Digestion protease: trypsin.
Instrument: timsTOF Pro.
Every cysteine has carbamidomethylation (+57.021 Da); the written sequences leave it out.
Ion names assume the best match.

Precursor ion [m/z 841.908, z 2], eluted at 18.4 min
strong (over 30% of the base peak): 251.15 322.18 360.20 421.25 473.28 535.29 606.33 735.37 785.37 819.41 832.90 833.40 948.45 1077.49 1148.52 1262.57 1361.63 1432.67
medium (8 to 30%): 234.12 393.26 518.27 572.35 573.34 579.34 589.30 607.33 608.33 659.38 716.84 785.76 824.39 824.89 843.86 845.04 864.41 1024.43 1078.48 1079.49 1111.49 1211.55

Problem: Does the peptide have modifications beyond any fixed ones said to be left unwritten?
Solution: Nope.

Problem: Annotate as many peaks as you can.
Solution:
mz,ion
360.20,y3
473.28,y4
659.38,y6
819.41,y7
948.45,y8
1077.49,y9
1148.52,y10
1262.57,y11
1361.63,y12
1432.67,y13
716.84,y13^2+
785.37,y14^2+
251.15,b2
322.18,b3
421.25,b4
535.29,b5
606.33,b6
735.37,b7
864.41,b8
1024.43,b9
518.27,b5-NH3
589.30,b6-NH3
393.26,a4
832.90,p-H2O^2+
833.40,p-NH3^2+

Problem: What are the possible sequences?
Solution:
* LHAVNAEECSVLQGR [99%]

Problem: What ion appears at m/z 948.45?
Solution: The peak at m/z 948.45 comes from y8, that is, the last 8 residues (ECSVLQGR), charge 1+.

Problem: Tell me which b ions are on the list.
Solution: b2, b3, b4, b5, b6, b7, b8 and b9.

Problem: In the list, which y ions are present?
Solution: y3, y4, y6, y7, y8, y9, y10, y11, y12, y13 and y14.

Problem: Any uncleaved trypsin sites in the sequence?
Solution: None.